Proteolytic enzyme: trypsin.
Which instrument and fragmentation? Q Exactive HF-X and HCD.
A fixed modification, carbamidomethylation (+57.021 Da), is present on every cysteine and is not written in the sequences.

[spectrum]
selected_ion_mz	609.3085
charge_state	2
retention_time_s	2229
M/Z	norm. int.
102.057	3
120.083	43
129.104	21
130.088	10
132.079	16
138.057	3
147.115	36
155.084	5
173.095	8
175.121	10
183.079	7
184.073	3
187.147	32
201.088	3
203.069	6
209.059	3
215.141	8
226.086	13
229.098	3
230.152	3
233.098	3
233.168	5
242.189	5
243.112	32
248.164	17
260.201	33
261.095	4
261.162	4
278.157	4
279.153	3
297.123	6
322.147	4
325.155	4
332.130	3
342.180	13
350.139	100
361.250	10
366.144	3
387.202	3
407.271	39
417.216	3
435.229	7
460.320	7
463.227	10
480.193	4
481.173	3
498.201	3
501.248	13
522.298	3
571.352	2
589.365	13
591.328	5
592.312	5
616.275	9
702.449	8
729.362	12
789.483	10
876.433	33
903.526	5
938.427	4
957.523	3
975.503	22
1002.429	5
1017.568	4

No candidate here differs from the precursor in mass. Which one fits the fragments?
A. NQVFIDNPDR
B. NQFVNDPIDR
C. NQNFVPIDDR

A, which is NQVFIDNPDR.

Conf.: 0.99
Interpreted peaks: 120.083 is imm F, 876.433 is y7, 243.112 is b2, 975.503 is y8, 226.086 is b2-NH3, 501.248 is y4, 342.180 is b3, 729.362 is y6, 175.121 is y1, 616.275 is y5, 325.155 is b3-NH3, 387.202 is y3
Probably co-isolated: EANNSIEVITK/2 at m/z 609.33, with 147.115 is y1, 201.088 is b2, 248.164 is y2, 361.250 is y3, 460.320 is y4, 589.365 is y5, 702.449 is y6, 789.483 is y7, 903.526 is y8, 1017.568 is y9